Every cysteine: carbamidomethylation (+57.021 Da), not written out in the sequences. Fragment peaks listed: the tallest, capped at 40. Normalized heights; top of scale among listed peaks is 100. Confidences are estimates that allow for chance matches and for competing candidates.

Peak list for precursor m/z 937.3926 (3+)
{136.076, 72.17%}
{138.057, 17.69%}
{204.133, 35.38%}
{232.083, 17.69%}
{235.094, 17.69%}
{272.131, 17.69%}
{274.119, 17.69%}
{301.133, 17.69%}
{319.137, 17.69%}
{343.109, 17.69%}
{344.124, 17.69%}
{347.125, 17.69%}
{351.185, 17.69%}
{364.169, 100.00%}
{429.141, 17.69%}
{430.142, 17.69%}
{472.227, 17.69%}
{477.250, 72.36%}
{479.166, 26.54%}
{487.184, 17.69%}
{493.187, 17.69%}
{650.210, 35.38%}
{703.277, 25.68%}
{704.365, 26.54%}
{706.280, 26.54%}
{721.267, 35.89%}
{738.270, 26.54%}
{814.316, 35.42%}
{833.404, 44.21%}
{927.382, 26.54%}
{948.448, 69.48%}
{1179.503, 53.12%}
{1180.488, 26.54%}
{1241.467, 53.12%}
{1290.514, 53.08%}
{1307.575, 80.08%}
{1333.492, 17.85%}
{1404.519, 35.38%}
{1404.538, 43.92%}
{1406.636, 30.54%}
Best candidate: FGNCGMASSSNQYVQCADENILCGK
P(correct): 99%
Formula: C113H176N34O42S4
Precursor error: -0.2 ppm
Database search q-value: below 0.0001
Matched peaks: [(136.076, "imm(Y)"), (204.133, "y2+"), (274.119, "internal LC"), (301.133, "b3-H2O+"), (319.137, "b3+"), (364.169, "y3+"), (477.250, "y4+"), (479.166, "b4+"), (650.210, "b6-NH3+"), (704.365, "y6+"), (738.270, "b7+"), (833.404, "y7+"), (948.448, "y8+"), (1179.503, "y10+"), (1241.467, "b12+"), (1307.575, "y11+"), (1404.538, "b13+"), (1406.636, "y12+")]

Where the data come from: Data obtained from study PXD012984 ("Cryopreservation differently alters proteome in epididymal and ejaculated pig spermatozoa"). The sample was sourced from Sus scrofa domesticus. Digestion was done with trypsin. Mass spectrometer used: TripleTOF 5600.